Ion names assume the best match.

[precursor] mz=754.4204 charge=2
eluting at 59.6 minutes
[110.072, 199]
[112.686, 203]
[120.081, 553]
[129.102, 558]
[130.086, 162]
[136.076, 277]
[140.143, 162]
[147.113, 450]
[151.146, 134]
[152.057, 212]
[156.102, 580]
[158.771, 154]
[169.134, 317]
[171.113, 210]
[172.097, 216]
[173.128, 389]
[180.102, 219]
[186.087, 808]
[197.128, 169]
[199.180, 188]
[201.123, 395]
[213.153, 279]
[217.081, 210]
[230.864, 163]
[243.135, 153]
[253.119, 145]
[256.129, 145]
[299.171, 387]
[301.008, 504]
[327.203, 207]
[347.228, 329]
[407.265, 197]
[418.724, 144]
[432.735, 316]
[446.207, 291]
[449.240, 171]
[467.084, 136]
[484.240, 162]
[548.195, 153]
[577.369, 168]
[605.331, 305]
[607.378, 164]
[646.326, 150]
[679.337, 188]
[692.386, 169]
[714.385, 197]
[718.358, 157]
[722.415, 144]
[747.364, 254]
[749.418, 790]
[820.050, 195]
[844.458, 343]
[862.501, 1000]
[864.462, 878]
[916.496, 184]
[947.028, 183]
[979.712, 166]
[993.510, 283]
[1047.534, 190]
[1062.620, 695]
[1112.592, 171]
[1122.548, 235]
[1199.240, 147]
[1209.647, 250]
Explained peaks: 147.113 is y1 +K | 407.265 is y3 +FL | 577.369 is y5 +GL | 749.418 is y7 +GD | 862.501 is y8 +L | 1062.620 is y9 +K[Lactyl] | 1209.647 is y10 +M[Oxidation] | 605.331 is y10^2+ | 186.087 is b2 +AN | 299.171 is b3 +I | 446.207 is b4 +M[Oxidation] | 646.326 is b5 +K[Lactyl] | 129.102 is y1-H2O | 130.086 is y1-NH3 | 722.415 is p-CH4SO^2+ | 120.081 is immonium F
Interpretation: ANIM[Oxidation]K[Lactyl]LGDGLFLK (prob. 90%)
Modifications: oxidation on M4 and lactylation on K5
Error: +9.7 ppm
Intensity explained: 38%
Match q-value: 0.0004
Neutral mass: 1506.826 Da

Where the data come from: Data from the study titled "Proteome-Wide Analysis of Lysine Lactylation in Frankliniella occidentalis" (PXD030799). In terms of species, the sample is from Frankliniella sp. BIOUG14947-G11. The sample: material: whole insect; extract: anti-lactyllysine immunoaffinity enrichment. enzyme=trypsin. Recorded with HCD fragmentation (instrument: Q Exactive HF).